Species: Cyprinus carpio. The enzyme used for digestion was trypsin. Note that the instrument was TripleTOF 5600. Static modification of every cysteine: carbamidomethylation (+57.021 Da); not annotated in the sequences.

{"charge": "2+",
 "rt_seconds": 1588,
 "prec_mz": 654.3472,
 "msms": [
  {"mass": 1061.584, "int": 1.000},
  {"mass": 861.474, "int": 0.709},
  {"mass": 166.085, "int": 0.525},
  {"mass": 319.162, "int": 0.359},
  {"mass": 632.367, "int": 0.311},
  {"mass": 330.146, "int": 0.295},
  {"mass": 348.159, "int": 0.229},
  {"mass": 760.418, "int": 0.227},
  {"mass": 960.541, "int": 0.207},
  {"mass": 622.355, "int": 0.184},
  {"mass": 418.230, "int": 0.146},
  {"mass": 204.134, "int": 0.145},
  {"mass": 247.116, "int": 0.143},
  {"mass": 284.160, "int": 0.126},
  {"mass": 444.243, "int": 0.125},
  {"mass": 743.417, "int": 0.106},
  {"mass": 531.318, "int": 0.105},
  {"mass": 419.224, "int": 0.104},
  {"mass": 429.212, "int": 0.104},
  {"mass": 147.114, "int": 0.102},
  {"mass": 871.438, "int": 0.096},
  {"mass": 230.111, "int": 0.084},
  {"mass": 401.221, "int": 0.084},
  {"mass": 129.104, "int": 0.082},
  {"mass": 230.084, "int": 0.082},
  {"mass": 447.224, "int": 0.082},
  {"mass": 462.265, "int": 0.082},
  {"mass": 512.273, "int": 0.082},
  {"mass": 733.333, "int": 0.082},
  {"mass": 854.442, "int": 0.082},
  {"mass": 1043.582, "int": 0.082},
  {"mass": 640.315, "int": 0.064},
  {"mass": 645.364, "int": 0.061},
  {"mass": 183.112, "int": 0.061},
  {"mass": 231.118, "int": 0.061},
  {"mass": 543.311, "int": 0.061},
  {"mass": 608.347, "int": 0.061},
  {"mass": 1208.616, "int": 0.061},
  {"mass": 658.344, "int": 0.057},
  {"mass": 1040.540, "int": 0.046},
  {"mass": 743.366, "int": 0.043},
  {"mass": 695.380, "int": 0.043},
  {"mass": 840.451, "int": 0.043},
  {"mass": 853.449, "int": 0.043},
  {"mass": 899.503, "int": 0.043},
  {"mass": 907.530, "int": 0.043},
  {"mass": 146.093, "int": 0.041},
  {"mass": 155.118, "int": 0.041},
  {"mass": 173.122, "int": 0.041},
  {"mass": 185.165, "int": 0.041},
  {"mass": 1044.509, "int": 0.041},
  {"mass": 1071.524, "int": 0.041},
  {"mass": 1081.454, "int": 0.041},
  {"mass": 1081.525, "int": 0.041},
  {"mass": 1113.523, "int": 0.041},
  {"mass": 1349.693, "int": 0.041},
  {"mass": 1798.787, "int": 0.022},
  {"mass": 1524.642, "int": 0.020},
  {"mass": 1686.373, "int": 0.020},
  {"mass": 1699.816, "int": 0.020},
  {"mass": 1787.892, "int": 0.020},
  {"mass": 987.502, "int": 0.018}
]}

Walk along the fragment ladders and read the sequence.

With a charge of 2+, the precursor at m/z 654.3472 amounts to 1306.680 Da as a neutral molecule.

In the y series, reading runs from the C-terminus and begins at water plus a proton (19.018):
y1 147.114: +128.096 = K
y2 204.134: +57.020 = G
y3 319.162: +115.028 = D
y4 418.230: +99.068 = V
y5 531.318: +113.088 = L/I
y6 632.367: +101.049 = T
y7 760.418: +128.051 = Q
y8 861.474: +101.056 = T
y9 960.541: +99.067 = V
y10 1061.584: +101.043 = T
y11 1208.616: +147.032 = M(+15.99)
End of the y ladder to MH+: 99.07 = V

b series, read from the N-terminus, beginning at a proton (1.007):
b2 247.116: +246.109 = tentatively M(+15.99) + V, order unknown
b3 348.159: +101.043 = T
b4 447.224: +99.065 = V

The peptide in the match is VM(ox)TVTQTLVDGK, at 1306.680 Da by calculation. The ladders do not distinguish L from I.

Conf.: 0.99
Ions assigned:
- 129.104: y1-H2O
- 147.114: y1
- 183.112: b2-CH4SO
- 204.134: y2
- 247.116: b2
- 284.160: b3-CH4SO
- 319.162: y3
- 330.146: b3-H2O
- 348.159: b3
- 418.230: y4
- 429.212: b4-H2O
- 444.243: int TQTL
- 447.224: b4
- 531.318: y5
- 632.367: y6
- 760.418: y7
- 861.474: y8
- 960.541: y9
- 1043.582: y10-H2O
- 1061.584: y10
- 1208.616: y11